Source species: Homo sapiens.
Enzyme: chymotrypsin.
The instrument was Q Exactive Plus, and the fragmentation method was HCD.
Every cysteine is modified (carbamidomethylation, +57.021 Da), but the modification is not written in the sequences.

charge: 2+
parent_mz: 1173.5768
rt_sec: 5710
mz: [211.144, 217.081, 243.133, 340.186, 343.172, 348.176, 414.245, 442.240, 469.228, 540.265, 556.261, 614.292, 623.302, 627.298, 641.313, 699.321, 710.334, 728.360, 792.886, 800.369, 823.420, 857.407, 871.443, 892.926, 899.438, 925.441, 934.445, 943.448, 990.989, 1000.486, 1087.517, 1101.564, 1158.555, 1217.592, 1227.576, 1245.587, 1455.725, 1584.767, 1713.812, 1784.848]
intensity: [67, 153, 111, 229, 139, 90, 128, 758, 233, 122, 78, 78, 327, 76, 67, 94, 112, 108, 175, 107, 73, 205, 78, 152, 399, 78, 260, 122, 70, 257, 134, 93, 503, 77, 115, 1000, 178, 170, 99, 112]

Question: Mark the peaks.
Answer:
- y3, 348.176
- y10, 1101.564
- b3, 343.172
- b4, 442.240
- b6, 699.321
- b7, 800.369
- b8, 899.438
- b9, 1000.486
- b10, 1087.517
- b11, 1158.555
- b12, 1245.587
- b12(2+), 623.302
- b14, 1455.725
- b14(2+), 728.360
- b15, 1584.767
- b15(2+), 792.886
- b16, 1713.812
- b16(2+), 857.407
- b17, 1784.848
- b17(2+), 892.926
- b18(2+), 943.448
- y2-H2O, 243.133
- b12-H2O, 1227.576
- b12-H2O(2+), 614.292
- b18-H2O(2+), 934.445
- b19-H2O(2+), 990.989
- a4, 414.245
- a8, 871.443
- a12, 1217.592
- int(PL), 211.144
- int(SE), 217.081
- int(PLE), 340.186
- int(PLEE), 469.228
- int(PLEEA), 540.265
- int(PLEEAT), 641.313

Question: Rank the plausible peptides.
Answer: RGEVPCTVTSASPLEEATLSEL
Probability correct: 0.99

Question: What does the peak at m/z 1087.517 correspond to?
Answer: The peak at m/z 1087.517 comes from b10, that is, the first 10 residues (RGEVPCTVTS), charge 1+.

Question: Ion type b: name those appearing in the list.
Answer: b3, b4, b6, b7, b8, b9, b10, b11, b12, b14, b15, b16, b17 and b18.

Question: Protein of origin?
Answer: ATP synthase peripheral stalk subunit OSCP, mitochondrial (ATP5PO, P48047), residues 136 to 157.

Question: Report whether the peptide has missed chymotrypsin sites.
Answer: 2 altogether: after L14 and L19.